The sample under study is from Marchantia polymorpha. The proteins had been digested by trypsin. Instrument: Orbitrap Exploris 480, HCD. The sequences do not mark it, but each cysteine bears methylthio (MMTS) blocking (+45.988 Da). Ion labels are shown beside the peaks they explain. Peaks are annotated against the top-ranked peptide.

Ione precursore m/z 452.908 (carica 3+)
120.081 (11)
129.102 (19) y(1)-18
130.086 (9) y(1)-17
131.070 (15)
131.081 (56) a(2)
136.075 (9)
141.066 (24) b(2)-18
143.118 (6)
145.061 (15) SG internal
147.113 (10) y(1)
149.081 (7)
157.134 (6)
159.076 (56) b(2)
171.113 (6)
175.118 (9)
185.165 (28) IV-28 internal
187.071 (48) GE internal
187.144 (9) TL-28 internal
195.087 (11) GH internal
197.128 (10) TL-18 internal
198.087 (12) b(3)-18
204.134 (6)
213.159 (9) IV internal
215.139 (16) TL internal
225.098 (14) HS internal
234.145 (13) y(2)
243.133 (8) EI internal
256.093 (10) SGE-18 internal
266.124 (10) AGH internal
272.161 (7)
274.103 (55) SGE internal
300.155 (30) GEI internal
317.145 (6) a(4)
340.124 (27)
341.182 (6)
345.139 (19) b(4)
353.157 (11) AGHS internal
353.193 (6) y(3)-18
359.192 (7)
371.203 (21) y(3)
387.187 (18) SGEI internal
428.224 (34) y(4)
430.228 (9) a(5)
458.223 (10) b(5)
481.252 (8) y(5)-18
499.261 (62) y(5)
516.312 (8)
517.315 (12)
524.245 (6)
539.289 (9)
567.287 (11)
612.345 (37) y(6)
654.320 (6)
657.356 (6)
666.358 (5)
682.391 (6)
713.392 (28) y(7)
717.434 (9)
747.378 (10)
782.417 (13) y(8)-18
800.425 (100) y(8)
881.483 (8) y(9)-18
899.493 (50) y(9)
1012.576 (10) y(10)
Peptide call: ASGEIVSTLAGHSK
Chance of being right: 99%
PTMs: none | Formula: C57H97N17O21 | Calculated mass: 1355.7045 Da | Matched intensity: 81% | Bond coverage: 11 of 13 | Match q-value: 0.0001 | Order not fixed by the main ion series: A1-S2, G3-E4